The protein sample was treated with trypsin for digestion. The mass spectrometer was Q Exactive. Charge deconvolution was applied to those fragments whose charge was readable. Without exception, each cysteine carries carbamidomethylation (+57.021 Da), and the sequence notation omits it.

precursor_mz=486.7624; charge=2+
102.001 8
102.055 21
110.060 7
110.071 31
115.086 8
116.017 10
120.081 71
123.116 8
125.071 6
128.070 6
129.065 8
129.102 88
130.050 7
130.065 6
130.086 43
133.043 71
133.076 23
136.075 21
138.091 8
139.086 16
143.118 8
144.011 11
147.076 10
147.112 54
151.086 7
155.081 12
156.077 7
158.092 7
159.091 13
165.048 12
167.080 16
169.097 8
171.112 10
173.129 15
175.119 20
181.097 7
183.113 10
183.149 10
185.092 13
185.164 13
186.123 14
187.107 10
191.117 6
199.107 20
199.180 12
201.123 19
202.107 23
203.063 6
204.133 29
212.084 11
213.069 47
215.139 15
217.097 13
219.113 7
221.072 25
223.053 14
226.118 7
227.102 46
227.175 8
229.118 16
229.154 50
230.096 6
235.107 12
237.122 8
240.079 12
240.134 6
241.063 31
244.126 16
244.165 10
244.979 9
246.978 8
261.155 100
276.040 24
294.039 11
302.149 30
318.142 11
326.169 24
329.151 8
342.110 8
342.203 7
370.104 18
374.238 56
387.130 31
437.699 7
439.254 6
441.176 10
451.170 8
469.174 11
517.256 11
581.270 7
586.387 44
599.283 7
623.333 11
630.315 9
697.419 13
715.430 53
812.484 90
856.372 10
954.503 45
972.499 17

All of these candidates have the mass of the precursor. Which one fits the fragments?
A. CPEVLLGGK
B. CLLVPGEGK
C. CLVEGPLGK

A, sequence CPEVLLGGK.

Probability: 99%
Fragment annotation: 102.055: imm E; 129.102: y1-H2O; 130.086: y1-NH3; 133.043: a1; 147.112: y1; 186.123: y2-H2O; 187.107: y2-NH3; 204.133: y2; 230.096: a2; 240.079: b2-H2O; 244.126: y3-NH3; 244.165: y5++; 261.155: y3; 326.169: int. PEV; 342.203: int. EVL; 374.238: y4; 387.130: b3; 439.254: int. PEVL; 581.270: b5-H2O; 586.387: y6; 599.283: b5; 697.419: y7-H2O; 715.430: y7; 812.484: y8